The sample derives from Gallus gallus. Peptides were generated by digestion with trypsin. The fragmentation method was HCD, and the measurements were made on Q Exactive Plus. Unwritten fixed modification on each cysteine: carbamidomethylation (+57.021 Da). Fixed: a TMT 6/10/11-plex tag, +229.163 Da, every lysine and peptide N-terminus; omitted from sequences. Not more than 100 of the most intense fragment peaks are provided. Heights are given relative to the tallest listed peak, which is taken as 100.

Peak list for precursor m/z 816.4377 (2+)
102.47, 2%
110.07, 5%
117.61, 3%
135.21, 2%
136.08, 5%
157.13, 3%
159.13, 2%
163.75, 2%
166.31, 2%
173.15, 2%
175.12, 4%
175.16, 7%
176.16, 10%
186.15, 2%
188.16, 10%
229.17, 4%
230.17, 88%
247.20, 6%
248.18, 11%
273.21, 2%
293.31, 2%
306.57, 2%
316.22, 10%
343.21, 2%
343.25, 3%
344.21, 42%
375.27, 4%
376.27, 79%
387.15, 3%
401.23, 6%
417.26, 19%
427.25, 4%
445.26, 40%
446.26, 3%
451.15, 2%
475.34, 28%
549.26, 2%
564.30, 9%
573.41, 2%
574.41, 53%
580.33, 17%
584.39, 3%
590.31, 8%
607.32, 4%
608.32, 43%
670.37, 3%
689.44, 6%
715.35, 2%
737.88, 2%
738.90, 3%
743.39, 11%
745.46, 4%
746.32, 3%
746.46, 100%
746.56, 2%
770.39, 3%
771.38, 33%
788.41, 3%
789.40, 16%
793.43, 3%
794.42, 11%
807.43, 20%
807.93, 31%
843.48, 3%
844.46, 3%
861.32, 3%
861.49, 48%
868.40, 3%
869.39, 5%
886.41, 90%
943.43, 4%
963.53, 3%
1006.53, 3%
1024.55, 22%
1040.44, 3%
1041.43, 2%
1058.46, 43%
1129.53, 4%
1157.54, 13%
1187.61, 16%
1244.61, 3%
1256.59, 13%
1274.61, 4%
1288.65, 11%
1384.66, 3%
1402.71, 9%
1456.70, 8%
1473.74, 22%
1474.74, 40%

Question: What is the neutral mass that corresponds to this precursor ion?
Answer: 1630.861 Da, calculated as (m/z − 1.00728) × 2.

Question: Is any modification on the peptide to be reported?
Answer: Yes, the peptide carries deamidation on N5.

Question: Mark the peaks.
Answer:
376.27: y(1) +K
475.34: y(2) +V
574.41: y(3) +V
689.44: y(4) +D
746.46: y(5) +G
861.49: y(6) +N(+0.98)
1024.55: y(7) +Y
1187.61: y(8) +Y
1288.65: y(9) +T
344.21: b(1) +N
445.26: b(2) +T
608.32: b(3) +Y
771.38: b(4) +Y
886.41: b(5) +N(+0.98)
943.43: b(6) +G
1058.46: b(7) +D
1157.54: b(8) +V
1256.59: b(9) +V
843.48: y(6)-H2O
844.46: y(6)-NH3
1006.53: y(7)-H2O
427.25: b(2)-H2O
590.31: b(3)-H2O
868.40: b(5)-H2O
869.39: b(5)-NH3
1041.43: b(7)-NH3
316.22: a(1)
417.26: a(2)
580.33: a(3)
743.39: a(4)
1129.53: a(8)
807.43: prec-H2O++
807.93: prec-NH3++
451.15: internal YN(+0.98)GD
136.08: Imm-Y
230.17: cleaved tag

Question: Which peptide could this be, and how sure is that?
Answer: NTYYN(+0.98)GDVVK
Confidence in the match: 0.99

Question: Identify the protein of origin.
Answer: Complement factor H (CFH, A0A8V0YEL1), residues 587 to 596.

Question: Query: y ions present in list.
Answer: y1, y2, y3, y4, y5, y6, y7, y8 and y9.